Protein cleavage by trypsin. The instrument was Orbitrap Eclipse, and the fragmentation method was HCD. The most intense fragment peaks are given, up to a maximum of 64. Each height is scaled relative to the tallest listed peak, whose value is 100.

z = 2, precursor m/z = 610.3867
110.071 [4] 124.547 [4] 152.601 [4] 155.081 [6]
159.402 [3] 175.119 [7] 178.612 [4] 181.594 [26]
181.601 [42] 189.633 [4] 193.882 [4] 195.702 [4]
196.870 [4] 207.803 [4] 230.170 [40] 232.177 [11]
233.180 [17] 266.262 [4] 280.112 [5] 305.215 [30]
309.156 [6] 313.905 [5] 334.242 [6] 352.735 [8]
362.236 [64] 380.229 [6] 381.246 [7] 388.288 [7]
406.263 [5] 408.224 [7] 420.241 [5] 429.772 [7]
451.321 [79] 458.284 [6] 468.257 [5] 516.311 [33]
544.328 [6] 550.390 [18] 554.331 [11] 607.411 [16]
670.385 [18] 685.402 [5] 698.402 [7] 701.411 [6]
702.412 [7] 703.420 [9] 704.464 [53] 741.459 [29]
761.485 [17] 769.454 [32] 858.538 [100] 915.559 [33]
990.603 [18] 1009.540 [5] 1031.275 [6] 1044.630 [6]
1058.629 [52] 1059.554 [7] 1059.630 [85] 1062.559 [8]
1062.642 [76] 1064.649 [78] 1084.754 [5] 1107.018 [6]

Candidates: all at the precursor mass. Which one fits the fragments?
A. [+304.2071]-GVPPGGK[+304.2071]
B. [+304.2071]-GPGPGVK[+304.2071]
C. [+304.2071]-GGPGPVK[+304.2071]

Choose B, [+304.2071]-GPGPGVK[+304.2071]. The b and y ions that match come to 6 for A, 13 for B and 10 for C.

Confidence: near certain
Interpreted peaks: 305.22 [cleaved tag]; 309.16 [int PGPG]; 334.24 [a1]; 352.74 [y4++]; 362.24 [b1]; 381.25 [y5++]; 408.22 [int PGPGV]; 429.77 [y6++]; 451.32 [y1]; 516.31 [b3]; 550.39 [y2]; 607.41 [y3]; 670.39 [b5]; 704.46 [y4]; 741.46 [a6]; 761.49 [y5]; 769.45 [b6]; 858.54 [y6]